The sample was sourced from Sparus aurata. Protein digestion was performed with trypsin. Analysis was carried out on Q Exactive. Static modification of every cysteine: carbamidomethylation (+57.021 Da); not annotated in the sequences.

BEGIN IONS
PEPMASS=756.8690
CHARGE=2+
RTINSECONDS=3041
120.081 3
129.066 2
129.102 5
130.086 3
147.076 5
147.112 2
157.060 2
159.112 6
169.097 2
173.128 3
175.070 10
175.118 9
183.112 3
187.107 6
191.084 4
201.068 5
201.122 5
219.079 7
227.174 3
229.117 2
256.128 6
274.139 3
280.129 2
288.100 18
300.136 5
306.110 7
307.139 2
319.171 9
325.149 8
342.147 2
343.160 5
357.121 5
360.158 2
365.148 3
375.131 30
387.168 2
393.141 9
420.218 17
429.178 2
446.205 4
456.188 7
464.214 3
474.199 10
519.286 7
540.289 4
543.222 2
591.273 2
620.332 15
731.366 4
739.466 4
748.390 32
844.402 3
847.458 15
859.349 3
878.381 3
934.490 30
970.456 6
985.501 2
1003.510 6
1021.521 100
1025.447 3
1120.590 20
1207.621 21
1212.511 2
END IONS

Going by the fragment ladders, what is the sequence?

Precursor record: m/z 756.8690 | charge 2+ | neutral mass 1511.723 Da.

y-ion series, C-terminus onward, starting at 19.018 (water plus a proton):
y1 175.118: +156.100 = R
y3 319.171: +144.053 = a gap that may be G + S (this step gives no order)
y4 420.218: +101.047 = T
y5 519.286: +99.068 = V
y6 620.332: +101.046 = T
y7 748.390: +128.058 = Q
y8 847.458: +99.068 = V
y9 934.490: +87.032 = S
y10 1021.521: +87.031 = S
y11 1120.590: +99.069 = V
y12 1207.621: +87.031 = S
What remains between the final y ion and the whole peptide (MH+)? 305.11 = a stretch that the mass alone does not identify

b ladder (N-terminus first), start = proton (1.007):
b2 175.070: +174.063 = possibly S + S
b3 306.110: +131.040 = M
b4 393.141: +87.031 = S

Putting the steps together: [174.063]MSVSSVQTVT[144.053]R. This is not a full sequence.

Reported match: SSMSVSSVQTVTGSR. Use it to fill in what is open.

174.063 Da is SS, whose residues add up to 174.064.
144.053 Da is GS, whose residues add up to 144.053.
The peptide's calculated mass is 1511.725 Da.

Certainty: 99%
Fragment assignments: a2 at 147.076; b2-H2O at 157.060; SV-CO internal at 159.112; SV-H2O internal at 169.097; TV-CO internal at 173.128; b2 at 175.070; y1 at 175.118; TV-H2O internal at 183.112; SV internal at 187.107; SM-CO internal at 191.084; SM-H2O internal at 201.068; TV internal at 201.122; SM internal at 219.079; SVS-H2O internal at 256.128; SVS internal at 274.139; b3-H2O at 288.100; b3 at 306.110; y3 at 319.171; a4 at 365.148; b4-H2O at 375.131; b4 at 393.141; y4 at 420.218; b5-H2O at 474.199; y5 at 519.286; y6 at 620.332; y7-NH3 at 731.366; y7 at 748.390; y8 at 847.458; y9 at 934.490; y10-H2O at 1003.510; y10 at 1021.521; y11 at 1120.590; y12 at 1207.621